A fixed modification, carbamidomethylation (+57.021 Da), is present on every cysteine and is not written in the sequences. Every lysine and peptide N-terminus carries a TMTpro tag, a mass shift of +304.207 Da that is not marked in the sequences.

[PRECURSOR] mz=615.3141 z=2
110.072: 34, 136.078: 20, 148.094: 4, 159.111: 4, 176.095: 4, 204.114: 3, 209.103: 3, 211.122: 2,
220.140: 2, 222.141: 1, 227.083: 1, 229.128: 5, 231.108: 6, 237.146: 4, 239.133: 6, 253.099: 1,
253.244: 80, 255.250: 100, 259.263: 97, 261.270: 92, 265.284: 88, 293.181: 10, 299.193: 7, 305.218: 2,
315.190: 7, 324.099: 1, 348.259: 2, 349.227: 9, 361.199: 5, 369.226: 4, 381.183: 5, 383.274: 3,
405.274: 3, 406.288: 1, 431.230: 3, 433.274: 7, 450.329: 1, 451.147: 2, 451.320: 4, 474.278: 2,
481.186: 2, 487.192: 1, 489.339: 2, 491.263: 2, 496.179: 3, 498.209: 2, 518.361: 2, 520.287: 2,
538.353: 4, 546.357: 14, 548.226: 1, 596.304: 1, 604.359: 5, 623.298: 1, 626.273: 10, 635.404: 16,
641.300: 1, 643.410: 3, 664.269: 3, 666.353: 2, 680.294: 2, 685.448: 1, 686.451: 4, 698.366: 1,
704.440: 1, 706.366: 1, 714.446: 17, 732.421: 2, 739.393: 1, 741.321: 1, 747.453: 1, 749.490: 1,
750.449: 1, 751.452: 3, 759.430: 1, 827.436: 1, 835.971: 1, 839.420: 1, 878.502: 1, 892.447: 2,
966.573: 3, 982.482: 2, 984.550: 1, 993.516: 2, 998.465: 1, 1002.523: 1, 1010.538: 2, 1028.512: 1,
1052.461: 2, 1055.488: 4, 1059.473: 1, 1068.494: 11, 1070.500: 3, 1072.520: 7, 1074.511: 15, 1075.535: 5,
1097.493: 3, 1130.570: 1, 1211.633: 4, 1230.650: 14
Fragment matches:
y3 498.209
y4 626.273
b2 489.339
b3 604.359
b4 732.421
b5 892.447
y3-17 481.186
a1 348.259
Imm-Y 136.078
Proposed peptide: ALDQCYR
Estimated probability: 90%
Modified residues: only the fixed ones
Formula: C46[13C]7H85N13[15N]2O16S
Precursor error: -4.8 ppm
Explained intensity: 5%
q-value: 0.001
Order taken from the database: A1-L2, Y6-R7
Probably mixed in: QLPAHDQDPSK (3+), giving y1 451.320, y2 538.353, b2 546.357, y3 635.404, b3 643.410, b4 714.446, y6 993.516, y7 1130.570

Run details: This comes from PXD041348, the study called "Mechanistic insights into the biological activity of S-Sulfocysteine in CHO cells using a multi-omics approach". The sample was taken from Cricetulus griseus. The sample: run type: fraction series; strain: CHO-K1 GS; material: cells; extract: tryptic peptides, high pH reversed-phase fraction; fraction: fraction 2. Enzyme: trypsin. Mass spectrometer used: timsTOF Pro.